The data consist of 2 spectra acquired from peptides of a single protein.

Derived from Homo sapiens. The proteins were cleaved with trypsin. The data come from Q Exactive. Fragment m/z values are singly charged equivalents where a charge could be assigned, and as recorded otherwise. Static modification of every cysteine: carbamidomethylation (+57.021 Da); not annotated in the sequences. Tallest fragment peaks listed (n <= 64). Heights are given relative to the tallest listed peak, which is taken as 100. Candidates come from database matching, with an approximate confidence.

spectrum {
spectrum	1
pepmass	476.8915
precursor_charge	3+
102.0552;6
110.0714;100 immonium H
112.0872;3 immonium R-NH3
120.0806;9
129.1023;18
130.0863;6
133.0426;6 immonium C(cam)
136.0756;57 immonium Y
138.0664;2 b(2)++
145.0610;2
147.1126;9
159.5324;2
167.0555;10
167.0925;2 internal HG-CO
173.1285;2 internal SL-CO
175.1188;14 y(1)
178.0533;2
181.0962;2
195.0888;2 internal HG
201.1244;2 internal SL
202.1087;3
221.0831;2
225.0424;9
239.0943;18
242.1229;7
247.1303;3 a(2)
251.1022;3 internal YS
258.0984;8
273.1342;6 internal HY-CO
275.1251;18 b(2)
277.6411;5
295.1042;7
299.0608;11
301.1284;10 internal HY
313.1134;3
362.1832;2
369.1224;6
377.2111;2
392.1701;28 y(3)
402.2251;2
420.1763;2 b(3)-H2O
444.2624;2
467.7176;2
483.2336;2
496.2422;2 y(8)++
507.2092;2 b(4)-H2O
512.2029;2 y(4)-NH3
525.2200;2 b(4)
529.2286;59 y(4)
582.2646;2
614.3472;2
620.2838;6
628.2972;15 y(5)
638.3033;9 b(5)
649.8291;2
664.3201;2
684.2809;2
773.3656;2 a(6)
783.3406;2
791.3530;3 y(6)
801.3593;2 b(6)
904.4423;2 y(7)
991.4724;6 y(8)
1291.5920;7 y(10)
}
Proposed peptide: HHYSLYVHGCR [0.99]

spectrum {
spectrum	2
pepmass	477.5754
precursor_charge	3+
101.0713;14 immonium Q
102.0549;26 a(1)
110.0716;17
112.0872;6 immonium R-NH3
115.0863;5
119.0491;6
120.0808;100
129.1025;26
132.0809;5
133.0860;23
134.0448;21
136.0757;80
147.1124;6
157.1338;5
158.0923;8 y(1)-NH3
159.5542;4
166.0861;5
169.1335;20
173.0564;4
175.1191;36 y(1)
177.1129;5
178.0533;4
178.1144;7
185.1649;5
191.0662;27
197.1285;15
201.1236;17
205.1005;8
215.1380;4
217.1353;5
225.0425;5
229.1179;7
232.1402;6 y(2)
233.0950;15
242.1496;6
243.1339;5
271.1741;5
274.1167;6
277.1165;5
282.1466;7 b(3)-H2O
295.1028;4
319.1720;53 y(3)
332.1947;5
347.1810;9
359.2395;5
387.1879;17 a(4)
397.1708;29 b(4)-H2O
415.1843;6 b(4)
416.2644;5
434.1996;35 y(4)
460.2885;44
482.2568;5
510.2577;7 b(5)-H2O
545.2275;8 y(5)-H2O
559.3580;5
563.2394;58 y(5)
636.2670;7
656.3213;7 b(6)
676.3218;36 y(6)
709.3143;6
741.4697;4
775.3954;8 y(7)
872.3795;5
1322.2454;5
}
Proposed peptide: EGLDLQVLEDSGR [0.99]

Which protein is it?
Calsyntenin-1 (CLSTN1, O94985).

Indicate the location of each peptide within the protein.
HHYSLYVHGCR (416-426), EGLDLQVLEDSGR (563-575).

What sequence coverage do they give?
Residues covered: 24; residues in the protein: 981; coverage: 2%.